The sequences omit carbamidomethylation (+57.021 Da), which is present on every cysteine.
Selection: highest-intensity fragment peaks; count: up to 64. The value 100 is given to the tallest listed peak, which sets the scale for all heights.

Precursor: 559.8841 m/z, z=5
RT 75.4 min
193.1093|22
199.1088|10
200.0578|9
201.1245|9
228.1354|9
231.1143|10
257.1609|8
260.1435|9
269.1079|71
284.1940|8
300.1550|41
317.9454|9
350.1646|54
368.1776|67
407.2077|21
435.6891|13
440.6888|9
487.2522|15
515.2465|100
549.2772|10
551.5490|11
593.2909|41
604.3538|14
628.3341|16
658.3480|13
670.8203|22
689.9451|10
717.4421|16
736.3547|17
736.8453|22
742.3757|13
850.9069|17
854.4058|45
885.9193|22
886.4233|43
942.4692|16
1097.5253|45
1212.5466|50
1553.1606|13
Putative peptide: HMVFLGGAVLADIMKDKDNFWMTR (99%)
Chemical formula: C126H195N33O33S3
Monoisotopic mass: 2794.3757 Da
Precursor mass error: +3.0 ppm
Bonds covered: 14 of 23
Protein's organism: Homo sapiens
Neutral mass: 2794.384 Da
Fragment matches: 228.1354 LGG internal; 260.1435 MK internal; 269.1079 b2; 300.1550 LAD internal; 350.1646 b3-H2O; 368.1776 b3; 407.2077 y3; 487.2522 a4; 515.2465 b4; 549.2772 y8++; 593.2909 y4; 628.3341 b5; 670.8203 y10++; 736.3547 y11++; 742.3757 b7; 854.4058 y6; 885.9193 y14++; 886.4233 y14++ isotope; 942.4692 y15++; 1097.5253 y8; 1212.5466 y9

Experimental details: In terms of species, the sample is from Homo sapiens. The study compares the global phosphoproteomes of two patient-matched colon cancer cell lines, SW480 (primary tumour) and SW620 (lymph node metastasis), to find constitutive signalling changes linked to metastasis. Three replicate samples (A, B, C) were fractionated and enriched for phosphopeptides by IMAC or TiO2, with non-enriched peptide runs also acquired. Recorded for this sample: material: cultured colon cancer cells; method: Q Exactive LC-MS/MS. The digest was prepared with trypsin. The peptide ions were fragmented by HCD.